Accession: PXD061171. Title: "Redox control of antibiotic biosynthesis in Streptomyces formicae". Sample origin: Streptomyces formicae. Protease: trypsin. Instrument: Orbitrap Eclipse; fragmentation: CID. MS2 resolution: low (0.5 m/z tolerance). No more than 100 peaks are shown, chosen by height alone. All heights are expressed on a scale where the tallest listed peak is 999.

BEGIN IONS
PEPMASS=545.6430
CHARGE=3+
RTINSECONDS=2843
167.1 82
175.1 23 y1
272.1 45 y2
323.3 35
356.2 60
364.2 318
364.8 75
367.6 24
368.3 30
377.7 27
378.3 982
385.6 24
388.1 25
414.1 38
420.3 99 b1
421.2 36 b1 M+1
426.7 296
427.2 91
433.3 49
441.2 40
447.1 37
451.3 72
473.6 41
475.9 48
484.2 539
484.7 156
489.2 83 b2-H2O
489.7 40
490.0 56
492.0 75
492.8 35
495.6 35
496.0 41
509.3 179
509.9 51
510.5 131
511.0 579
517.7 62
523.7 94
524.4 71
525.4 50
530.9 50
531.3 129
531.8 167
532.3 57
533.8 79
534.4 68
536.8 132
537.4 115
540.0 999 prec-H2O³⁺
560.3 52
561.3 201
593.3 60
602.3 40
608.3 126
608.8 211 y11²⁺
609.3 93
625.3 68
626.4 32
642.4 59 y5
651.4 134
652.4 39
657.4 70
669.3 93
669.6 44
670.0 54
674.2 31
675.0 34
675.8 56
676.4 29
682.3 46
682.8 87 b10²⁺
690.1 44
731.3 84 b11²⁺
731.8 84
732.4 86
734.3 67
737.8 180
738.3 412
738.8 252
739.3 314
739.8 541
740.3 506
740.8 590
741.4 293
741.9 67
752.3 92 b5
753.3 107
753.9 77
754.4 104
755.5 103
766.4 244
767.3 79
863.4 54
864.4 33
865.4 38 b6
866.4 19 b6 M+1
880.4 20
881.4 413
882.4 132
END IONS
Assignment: [+304.2071]-DSTGSLQTIRPR, probability 90%
Mass error: -0.0 ppm
Matched intensity: 14%
Source protein: Pirin (KY5_7605c, A0A291QMD6)
Location: 98-109
Neutral mass: 1633.907 Da